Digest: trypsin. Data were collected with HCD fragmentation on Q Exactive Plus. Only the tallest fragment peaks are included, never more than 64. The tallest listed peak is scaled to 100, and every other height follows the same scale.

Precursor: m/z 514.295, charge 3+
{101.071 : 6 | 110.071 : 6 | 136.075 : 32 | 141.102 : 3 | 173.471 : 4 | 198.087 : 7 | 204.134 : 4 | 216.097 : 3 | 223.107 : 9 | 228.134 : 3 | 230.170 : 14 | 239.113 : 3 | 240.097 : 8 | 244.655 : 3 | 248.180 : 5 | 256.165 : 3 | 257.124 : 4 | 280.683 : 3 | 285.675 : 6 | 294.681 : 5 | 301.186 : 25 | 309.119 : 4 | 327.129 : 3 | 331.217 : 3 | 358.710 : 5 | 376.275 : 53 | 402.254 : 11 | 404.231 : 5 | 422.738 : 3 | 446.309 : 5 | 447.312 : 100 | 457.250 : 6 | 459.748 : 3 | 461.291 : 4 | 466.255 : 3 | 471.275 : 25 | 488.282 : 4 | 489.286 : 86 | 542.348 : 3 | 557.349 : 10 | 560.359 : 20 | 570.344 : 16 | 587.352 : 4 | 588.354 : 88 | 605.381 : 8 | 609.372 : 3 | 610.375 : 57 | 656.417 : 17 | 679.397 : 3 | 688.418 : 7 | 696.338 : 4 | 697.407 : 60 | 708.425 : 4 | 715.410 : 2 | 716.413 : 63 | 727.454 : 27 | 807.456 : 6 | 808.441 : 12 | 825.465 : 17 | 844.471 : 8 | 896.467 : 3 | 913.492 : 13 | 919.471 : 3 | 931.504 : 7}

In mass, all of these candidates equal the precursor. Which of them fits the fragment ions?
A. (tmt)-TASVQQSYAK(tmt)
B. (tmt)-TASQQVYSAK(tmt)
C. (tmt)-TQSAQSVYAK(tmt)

Candidate A, (tmt)-TASVQQSYAK(tmt).

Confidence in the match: 0.99
Identified fragments:
376.275: y1
447.312: y2
610.375: y3
697.407: y4
825.465: y5
331.217: b1
402.254: b2
489.286: b3
588.354: b4
716.413: b5
844.471: b6
931.504: b7
679.397: y4-18
807.456: y5-18
808.441: y5-17
404.231: y5-18(2+)
471.275: b3-18
570.344: b4-18
913.492: b7-18
461.291: a3
560.359: a4
688.418: a5
198.087: QS-18 internal
216.097: QS internal
228.134: VQ internal
257.124: QQ internal
101.071: Q immonium
136.075: Y immonium
230.170: whole tag